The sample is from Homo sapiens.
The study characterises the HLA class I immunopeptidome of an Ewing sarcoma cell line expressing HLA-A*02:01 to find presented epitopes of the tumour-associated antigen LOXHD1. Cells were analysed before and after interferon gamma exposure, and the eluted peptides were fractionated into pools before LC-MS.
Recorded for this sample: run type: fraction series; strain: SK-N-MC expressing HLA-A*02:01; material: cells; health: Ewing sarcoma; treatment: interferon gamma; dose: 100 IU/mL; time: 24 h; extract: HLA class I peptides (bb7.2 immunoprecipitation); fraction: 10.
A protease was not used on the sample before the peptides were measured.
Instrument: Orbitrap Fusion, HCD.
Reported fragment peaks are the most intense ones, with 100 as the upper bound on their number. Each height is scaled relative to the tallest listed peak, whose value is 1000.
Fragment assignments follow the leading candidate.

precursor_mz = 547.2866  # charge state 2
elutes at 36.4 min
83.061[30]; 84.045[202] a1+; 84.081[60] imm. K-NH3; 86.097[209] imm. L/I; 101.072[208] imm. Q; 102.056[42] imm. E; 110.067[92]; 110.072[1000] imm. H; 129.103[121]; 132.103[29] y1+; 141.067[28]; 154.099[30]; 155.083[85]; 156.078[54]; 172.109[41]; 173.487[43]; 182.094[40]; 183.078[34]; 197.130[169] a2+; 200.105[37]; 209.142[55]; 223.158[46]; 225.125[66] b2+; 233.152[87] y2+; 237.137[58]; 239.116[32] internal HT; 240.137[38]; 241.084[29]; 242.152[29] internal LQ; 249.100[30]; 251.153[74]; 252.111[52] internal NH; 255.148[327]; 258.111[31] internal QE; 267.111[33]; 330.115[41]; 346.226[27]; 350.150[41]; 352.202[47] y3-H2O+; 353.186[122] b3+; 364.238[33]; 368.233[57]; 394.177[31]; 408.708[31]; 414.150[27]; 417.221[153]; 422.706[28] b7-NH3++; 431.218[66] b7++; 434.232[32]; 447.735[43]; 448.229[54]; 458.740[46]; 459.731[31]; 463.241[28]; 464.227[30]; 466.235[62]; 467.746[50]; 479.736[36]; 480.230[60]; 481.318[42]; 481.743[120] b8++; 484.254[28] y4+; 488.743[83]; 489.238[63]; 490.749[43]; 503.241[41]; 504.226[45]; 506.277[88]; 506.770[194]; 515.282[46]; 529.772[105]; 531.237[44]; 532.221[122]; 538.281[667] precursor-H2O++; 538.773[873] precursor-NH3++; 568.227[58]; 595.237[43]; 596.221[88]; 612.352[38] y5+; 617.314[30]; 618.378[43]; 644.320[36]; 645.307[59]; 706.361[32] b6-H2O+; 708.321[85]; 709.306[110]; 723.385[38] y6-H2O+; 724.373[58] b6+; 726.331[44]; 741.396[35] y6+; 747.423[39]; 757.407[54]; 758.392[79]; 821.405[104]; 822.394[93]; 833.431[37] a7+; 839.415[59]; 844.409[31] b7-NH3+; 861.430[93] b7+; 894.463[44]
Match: (-17.03)-QLQEKNHTL
Reliability: 99%
Runners-up: nothing close
Modified residues: cyclisation to pyroglutamate on the N-terminus | Elemental formula: C47H76N14O16 | Calculated monoisotopic mass: 1092.5564 Da | Precursor mass error: +2.1 ppm | Share of listed intensity explained: 52% | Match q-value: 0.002 | Protein: Early endosome antigen 1 (EEA1, Q15075) | Location: 565-573 | Organism: Homo sapiens | Neutral mass: 1092.559 Da